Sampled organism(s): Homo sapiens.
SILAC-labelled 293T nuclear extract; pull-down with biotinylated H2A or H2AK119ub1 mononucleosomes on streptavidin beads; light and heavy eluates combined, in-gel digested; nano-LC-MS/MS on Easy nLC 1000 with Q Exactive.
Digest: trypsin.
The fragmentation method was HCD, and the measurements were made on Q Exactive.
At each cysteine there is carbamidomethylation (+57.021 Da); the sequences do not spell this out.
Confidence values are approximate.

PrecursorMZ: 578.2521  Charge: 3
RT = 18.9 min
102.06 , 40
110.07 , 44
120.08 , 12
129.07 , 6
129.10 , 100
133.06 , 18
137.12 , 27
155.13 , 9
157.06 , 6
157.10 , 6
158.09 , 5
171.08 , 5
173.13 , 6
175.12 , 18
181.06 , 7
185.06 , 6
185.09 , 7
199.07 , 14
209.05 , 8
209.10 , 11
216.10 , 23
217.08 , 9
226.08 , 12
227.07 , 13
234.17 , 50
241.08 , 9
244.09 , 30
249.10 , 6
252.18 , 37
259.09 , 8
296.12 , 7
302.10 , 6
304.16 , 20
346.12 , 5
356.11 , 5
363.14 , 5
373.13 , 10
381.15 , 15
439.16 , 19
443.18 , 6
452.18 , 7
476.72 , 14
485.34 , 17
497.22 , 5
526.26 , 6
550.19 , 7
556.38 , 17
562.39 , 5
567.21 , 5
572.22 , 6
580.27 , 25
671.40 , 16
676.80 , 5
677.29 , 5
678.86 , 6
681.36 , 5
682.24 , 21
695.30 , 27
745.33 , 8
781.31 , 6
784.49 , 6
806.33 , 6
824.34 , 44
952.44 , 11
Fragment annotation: 110.07 is imm. H; 824.34 is y6; 102.06 is imm. E; 244.09 is b2; 695.30 is y5; 580.27 is y4; 216.10 is a2; 682.24 is b6; 304.16 is y2; 439.16 is internal HADD; 175.12 is y1; 381.15 is b3; 476.72 is y7²⁺; 227.07 is b2-NH3; 226.08 is b2-H2O; 120.08 is imm. F; 952.44 is y7; 209.10 is internal HA; 241.08 is internal EE-H2O; 259.09 is internal EE; 745.33 is y12²⁺; 452.18 is b4; 550.19 is b5-NH3; 526.26 is y8²⁺; 806.33 is y6-H2O; 302.10 is internal ADD; 781.31 is b7; 363.14 is b3-H2O; 497.22 is y12³⁺; 677.29 is y5-H2O; 158.09 is y1-NH3; 567.21 is b5; 676.80 is y11²⁺
Candidate sequences:
- DQHADDVKEDFEER: near certain, 99%
Chemical formula: C71H105N21O30 | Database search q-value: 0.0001 | Protein match: Lethal(3)malignant brain tumor-like protein 3 (L3MBTL3, Q96JM7) | Neutral mass: 1731.734 Da | Residues the ladder does not order: D1-Q2, F11-E12